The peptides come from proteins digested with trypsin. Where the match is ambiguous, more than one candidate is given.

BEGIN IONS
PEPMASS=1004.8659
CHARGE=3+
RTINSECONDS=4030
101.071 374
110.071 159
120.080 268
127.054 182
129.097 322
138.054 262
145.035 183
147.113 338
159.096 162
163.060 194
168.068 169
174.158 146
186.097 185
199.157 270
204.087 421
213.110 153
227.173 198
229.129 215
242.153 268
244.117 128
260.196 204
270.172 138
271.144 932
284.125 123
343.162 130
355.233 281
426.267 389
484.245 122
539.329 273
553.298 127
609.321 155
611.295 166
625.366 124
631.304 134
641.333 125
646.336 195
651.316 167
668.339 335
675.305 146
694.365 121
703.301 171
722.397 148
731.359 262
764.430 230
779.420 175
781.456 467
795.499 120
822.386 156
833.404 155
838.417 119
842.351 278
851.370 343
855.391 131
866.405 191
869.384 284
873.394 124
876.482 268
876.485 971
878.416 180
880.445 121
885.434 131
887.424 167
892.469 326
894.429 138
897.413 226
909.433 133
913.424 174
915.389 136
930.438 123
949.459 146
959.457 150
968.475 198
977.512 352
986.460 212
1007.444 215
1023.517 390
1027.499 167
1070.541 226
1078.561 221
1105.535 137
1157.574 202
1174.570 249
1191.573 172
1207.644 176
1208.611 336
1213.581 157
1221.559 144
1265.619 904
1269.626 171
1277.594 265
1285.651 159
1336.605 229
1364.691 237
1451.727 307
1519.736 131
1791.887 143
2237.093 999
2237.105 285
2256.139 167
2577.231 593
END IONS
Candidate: LLQALNQPSNQLQLSVGNAMFVQEELK - 99%
PTMs: none
Elemental formula: C132H218N36O42S
Monoisotopic mass: 3011.5750 Da
Explained intensity: 27%
Backbone bonds with an ion: 14 of 26
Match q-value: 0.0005
Precursor neutral mass: 3011.576 Da
Cleavage: one end was not made by the enzyme
Order taken from the database: L5-Q7, P8-Q11, L12-L14, N18-A19, F21-V22, Q23-E25
Annotation: immonium Q = 101.071, immonium F = 120.080, y1 = 147.113, b2 = 227.173, y2 = 260.196, b3 = 355.233, b4 = 426.267, y5 = 646.336, int PSNQLQ = 668.339, b7-NH3 = 764.430, b7 = 781.456, y15-NH3++ = 838.417, y7 = 892.469, y8 = 1023.517, y10-NH3 = 1191.573, b11 = 1207.644, y10 = 1208.611, y11 = 1265.619, y23-NH3++ = 1285.651, y12 = 1364.691, y13 = 1451.727